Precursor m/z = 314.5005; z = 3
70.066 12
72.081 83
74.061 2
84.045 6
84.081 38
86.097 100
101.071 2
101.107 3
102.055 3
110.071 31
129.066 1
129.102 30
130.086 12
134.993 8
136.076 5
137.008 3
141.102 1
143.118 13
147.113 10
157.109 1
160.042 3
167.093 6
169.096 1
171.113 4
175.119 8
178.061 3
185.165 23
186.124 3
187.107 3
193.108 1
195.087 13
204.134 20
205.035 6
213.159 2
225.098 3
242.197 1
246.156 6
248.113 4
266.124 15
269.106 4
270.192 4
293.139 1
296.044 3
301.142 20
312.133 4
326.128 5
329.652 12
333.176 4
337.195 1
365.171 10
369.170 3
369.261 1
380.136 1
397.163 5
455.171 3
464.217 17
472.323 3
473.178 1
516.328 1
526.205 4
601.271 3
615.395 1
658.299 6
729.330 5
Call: LVAGHMEGK (confidence 99%)
Modifications: none; Precursor error: -0.4 ppm; Intensity explained: 84%; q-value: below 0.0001; Taxon: Mytilus edulis; Measured neutral mass: 940.480 Da; Order not fixed by the main ion series: L1-V2
Ions assigned:
70.066 12 none
72.081 83 immonium V
74.061 2 y1++
84.045 6 immonium E-H2O
84.081 38 immonium K-NH3
86.097 100 immonium L/I
101.071 2 internal AG-CO
101.107 3 immonium K
102.055 3 immonium E
110.071 31 immonium H
129.066 1 internal AG
129.102 30 y1-H2O
130.086 12 y1-NH3
134.993 8 none
136.076 5 none
137.008 3 none
141.102 1 none
143.118 13 internal VA-CO
147.113 10 y1
157.109 1 none
160.042 3 none
167.093 6 y3++
169.096 1 none
171.113 4 internal VA
175.119 8 none
178.061 3 none
185.165 23 a2
186.124 3 y2-H2O
187.107 3 y2-NH3
193.108 1 none
195.087 13 internal GH
204.134 20 y2
205.035 6 none
213.159 2 b2
225.098 3 none
242.197 1 none
246.156 6 none
248.113 4 none
266.124 15 internal AGH
269.106 4 internal HM
270.192 4 none
293.139 1 none
296.044 3 none
301.142 20 y5++
312.133 4 none
326.128 5 internal GHM
329.652 12 y6++
333.176 4 y3
337.195 1 none
365.171 10 y7++
369.170 3 none
369.261 1 none
380.136 1 none
397.163 5 internal AGHM
455.171 3 internal GHME
464.217 17 y4
472.323 3 none
473.178 1 none
516.328 1 none
526.205 4 none
601.271 3 y5
615.395 1 none
658.299 6 y6
729.330 5 y7

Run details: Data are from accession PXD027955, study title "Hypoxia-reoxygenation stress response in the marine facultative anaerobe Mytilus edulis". The specimen is from Mytilus edulis. Digestion was done with trypsin. The instrument was Q Exactive.